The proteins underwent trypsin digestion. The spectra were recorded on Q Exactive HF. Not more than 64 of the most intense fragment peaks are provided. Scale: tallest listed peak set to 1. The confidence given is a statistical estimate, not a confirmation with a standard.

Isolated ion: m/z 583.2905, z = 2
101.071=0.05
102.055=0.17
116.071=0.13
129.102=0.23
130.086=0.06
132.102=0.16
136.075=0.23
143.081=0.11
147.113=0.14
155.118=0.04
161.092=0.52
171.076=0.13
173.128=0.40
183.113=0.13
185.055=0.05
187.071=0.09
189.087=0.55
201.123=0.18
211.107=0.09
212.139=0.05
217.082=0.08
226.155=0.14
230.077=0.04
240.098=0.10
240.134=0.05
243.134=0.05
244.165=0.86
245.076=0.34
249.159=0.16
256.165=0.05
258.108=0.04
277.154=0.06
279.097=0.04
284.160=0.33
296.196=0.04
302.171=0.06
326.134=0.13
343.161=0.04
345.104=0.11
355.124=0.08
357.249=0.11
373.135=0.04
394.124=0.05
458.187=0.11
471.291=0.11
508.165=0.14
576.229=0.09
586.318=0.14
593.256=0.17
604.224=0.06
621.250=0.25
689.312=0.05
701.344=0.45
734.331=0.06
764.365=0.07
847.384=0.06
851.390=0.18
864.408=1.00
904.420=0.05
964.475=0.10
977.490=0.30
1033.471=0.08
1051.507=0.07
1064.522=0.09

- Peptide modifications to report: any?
  Nope.

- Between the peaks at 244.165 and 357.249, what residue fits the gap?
  Spacing 113.084 -> leucine or isoleucine (L/I), residue mass 113.084.

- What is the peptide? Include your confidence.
  TSIYDDNLPK (very strong, 99%)

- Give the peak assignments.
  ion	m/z
y1-H2O	129.102
y1-NH3	130.086
immonium Y	136.075
y1	147.113
a2	161.092
b2-H2O	171.076
int(SI-CO)	173.128
int(SI-H2O)	183.113
b2	189.087
int(SI)	201.123
y2-H2O	226.155
int(DN)	230.077
y2	244.165
int(IY-CO)	249.159
int(IY)	277.154
int(YD)	279.097
b3-H2O	284.160
b3	302.171
int(DNL)	343.161
int(DDN)	345.104
y3	357.249
int(YDD)	394.124
int(DDNL)	458.187
y4	471.291
int(YDDN)	508.165
y5	586.318
y6	701.344
y7-NH3	847.384
y7	864.408
y8	977.490
y9	1064.522